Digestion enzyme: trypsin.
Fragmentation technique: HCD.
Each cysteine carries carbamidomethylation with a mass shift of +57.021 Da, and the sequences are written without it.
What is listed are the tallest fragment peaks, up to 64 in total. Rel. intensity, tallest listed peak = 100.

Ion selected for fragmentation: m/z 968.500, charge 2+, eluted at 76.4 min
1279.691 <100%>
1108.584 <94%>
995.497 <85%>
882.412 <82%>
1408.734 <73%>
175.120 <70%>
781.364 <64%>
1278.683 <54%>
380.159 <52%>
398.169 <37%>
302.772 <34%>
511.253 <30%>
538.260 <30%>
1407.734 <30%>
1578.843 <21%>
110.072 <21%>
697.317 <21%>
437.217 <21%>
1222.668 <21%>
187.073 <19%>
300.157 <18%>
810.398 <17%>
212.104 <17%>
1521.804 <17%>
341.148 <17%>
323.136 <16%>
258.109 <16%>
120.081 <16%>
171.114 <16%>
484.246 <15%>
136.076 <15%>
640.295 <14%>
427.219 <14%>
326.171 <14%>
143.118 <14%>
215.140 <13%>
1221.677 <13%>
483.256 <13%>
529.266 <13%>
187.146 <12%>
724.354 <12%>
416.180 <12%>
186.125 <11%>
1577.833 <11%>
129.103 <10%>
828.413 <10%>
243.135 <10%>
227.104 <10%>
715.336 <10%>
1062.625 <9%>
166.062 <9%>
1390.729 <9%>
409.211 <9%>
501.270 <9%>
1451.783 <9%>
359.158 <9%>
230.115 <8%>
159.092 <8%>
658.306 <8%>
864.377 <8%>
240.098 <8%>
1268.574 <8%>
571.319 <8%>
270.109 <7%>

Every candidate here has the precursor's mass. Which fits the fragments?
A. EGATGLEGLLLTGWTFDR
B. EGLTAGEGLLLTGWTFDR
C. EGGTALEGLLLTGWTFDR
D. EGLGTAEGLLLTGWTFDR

A, EGATGLEGLLLTGWTFDR. The matched b and y ions number 20 for A, 17 for B, 17 for C and 17 for D.

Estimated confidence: 99%
Assigned peaks: 120.08 -> imm. F, 143.12 -> internal GL-CO, 159.09 -> imm. W, 171.11 -> internal GL, 175.12 -> y1, 187.07 -> b2, 187.15 -> internal LT-CO, 215.14 -> internal LT, 230.12 -> a3, 240.10 -> b3-H2O, 243.14 -> internal LE, 258.11 -> b3, 300.16 -> internal GLE, 341.15 -> b4-H2O, 359.16 -> b4, 398.17 -> b5-H2O, 416.18 -> b5, 437.22 -> y3, 501.27 -> a6, 511.25 -> b6-H2O, 529.27 -> b6, 538.26 -> y4, 640.30 -> b7-H2O, 658.31 -> b7, 697.32 -> b8-H2O, 715.34 -> b8, 724.35 -> y5, 781.36 -> y6, 810.40 -> b9-H2O, 828.41 -> b9, 882.41 -> y7, 995.50 -> y8, 1108.58 -> y9, 1221.68 -> y10, 1278.68 -> y11, 1390.73 -> y12-NH3, 1407.73 -> y12, 1577.83 -> y14